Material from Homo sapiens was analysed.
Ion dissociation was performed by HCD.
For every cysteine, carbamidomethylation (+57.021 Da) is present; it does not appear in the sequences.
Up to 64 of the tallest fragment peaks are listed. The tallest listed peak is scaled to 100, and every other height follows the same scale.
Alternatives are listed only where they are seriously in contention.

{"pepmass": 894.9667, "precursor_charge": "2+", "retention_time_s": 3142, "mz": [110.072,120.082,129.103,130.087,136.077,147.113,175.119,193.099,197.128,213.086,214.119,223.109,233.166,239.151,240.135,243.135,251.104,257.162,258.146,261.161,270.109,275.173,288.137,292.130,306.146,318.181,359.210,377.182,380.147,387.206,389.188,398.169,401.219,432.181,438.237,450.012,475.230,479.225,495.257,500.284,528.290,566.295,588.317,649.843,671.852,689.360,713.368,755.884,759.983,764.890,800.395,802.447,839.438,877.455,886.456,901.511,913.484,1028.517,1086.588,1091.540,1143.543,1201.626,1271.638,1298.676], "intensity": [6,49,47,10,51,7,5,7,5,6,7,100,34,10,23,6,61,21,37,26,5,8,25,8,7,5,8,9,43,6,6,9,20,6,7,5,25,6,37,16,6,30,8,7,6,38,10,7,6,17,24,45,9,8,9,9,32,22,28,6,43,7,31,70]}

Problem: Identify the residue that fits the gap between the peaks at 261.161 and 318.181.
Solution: Subtraction gives 57.020, which matches the residue mass of glycine (G) (57.021).

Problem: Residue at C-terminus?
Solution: Lysine (K).

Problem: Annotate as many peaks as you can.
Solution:
147.113 → y1 +K
275.173 → y2 +Q
438.237 → y3 +Y
495.257 → y4 +G
566.295 → y5 +A
713.368 → y6 +F
800.395 → y7 +S
913.484 → y8 +L
1028.517 → y9 +D
1143.543 → y10 +D
1271.638 → y11 +K
764.890 → y14++ +GTV
261.161 → b2 +LF
318.181 → b3 +G
129.103 → y1-H2O
130.087 → y1-NH3
257.162 → y2-H2O
258.146 → y2-NH3
755.884 → y14-H2O++
401.219 → b4-H2O
500.284 → b5-H2O
233.166 → a2
886.456 → prec-NH3++
288.137 → int(FGT-H2O)
292.130 → int(YQ)
306.146 → int(FGT)
120.082 → imm. F
136.077 → imm. Y

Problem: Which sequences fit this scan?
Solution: LFGTVKDDLSFAGYQK - 99%

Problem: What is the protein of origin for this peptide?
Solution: Twinfilin-2 (TWF2, Q6IBS0), residues 121 to 136.

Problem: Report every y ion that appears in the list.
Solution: y1, y2, y3, y4, y5, y6, y7, y8, y9, y10, y11 and y14.

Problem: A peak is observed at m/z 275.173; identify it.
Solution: That peak, m/z 275.173, is y2: the last 2 residues (QK), charge 1+.